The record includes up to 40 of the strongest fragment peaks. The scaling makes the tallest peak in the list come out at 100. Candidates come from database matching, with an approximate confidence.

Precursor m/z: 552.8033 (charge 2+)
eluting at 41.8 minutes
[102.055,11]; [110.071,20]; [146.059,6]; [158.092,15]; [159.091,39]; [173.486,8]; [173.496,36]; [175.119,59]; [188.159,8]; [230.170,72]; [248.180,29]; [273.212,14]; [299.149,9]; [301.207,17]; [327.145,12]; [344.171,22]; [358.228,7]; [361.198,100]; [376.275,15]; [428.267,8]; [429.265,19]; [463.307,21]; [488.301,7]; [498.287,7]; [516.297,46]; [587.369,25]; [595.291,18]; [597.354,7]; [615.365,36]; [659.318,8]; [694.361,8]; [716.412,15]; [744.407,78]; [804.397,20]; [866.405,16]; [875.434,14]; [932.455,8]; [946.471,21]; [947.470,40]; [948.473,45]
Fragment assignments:
- 175.119: y1
- 361.198: y2
- 804.397: y7
- 301.207: b1
- 358.228: b2
- 429.265: b3
- 516.297: b4
- 615.365: b5
- 744.407: b6
- 158.092: y1-NH3
- 344.171: y2-NH3
- 659.318: y5-NH3
- 498.287: b4-H2O
- 597.354: b5-H2O
- 273.212: a1
- 488.301: a4
- 587.369: a5
- 716.412: a6
- 102.055: immonium E
- 159.091: immonium W
- 230.170: whole tag
Proposed peptide: (tmt)-AGASVEWR (prob. 99%)
Modified residues: a TMT 6/10/11-plex tag on the N-terminus
Formula: C46[13C]4H78N13[15N]O14
Calculated mass: 1103.5926 Da
Bonds covered: 7 of 7
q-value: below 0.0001
Measured neutral mass: 1103.592 Da

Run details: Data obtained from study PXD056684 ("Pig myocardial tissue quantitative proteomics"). Organism of origin: Sus scrofa domesticus. Sample details: strain: Large White; material: myocardial tissue. Protease for the digest: trypsin. Peptides were fragmented with HCD and the spectra were recorded on Orbitrap Fusion.